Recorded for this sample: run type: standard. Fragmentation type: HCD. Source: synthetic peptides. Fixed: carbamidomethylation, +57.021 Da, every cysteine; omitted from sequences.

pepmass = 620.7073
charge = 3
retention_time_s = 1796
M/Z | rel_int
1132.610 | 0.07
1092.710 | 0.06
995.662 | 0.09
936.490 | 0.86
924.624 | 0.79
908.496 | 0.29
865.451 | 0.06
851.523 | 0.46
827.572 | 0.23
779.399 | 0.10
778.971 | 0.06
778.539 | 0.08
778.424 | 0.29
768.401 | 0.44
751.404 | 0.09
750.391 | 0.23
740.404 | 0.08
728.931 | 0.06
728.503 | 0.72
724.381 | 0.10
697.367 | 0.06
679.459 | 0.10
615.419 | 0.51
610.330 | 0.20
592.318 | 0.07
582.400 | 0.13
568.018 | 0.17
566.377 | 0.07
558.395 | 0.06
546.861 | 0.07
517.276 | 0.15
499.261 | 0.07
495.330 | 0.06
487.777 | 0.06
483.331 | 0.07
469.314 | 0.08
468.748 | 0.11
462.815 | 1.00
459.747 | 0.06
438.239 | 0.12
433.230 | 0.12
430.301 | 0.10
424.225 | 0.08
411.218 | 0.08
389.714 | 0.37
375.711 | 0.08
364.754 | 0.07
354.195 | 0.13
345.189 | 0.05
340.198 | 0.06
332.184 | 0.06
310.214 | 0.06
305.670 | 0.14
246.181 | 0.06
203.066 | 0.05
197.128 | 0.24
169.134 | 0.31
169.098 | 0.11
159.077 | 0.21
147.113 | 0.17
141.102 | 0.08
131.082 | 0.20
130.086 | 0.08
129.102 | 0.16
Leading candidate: ASPSRPATPAPVLGKALVK
Match confidence: very high
Modified residues: none; Formula: C84H146N24O23; Calculated monoisotopic mass: 1859.0993 Da; Mass error: +0.4 ppm; Backbone bonds with an ion: 12 of 18; Order taken from the database: A1-S2, P3-R5, P6-T8, A16-L17
Assignments: 147.113 y1, 246.181 y2, 430.301 y4, 558.395 y5, 615.419 y6, 728.503 y7, 364.754 y7++, 827.572 y8, 924.624 y9, 462.815 y9++, 995.662 y10, 1092.710 y11, 546.861 y11++, 851.523 y17++, 568.018 y17+++, 159.077 b2, 499.261 b5, 768.401 b8, 865.451 b9, 433.230 b9++, 936.490 b10, 468.748 b10++, 517.276 b11++, 1132.610 b12, 129.102 y1-H2O, 130.086 y1-NH3, 750.391 b8-H2O, 424.225 b9-H2O++, 459.747 b10-H2O++, 131.082 a2, 740.404 a8, 908.496 a10, 141.102 internal PA-CO, 169.098 internal PA, 169.134 internal PV-CO, 197.128 internal PV, 310.214 internal PVL, 495.330 internal PVLGK, 610.330 internal PSRPAT